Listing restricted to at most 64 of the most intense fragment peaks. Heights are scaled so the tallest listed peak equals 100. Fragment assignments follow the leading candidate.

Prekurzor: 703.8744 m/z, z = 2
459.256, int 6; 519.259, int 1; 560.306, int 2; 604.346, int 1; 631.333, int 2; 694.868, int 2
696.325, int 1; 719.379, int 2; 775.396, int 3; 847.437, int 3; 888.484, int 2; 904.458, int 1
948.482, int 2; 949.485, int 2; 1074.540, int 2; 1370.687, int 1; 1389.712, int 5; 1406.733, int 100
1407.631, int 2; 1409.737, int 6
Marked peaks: {"459.256": "y4", "519.259": "b5", "560.306": "y5", "694.868": "p-H2O^2", "719.379": "b7", "775.396": "y7", "847.437": "b8", "888.484": "y8", "948.482": "b9", "949.485": "b9 isotope", "1074.540": "y10", "1406.733": "p"}
Proposed peptide: KGFGELSQTPQSK
Estimated probability: 0.99
Other possibilities: nothing close
PTMs: none
Chemical formula: C61H99N17O21
Precursor mass error: +10.0 ppm
Matched intensity: 86%
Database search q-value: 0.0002
Residues the ladder does not order: K1-F3, G4-E5, P10-K13

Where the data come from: Proteolysis: trypsin. Instrument | timsTOF Pro.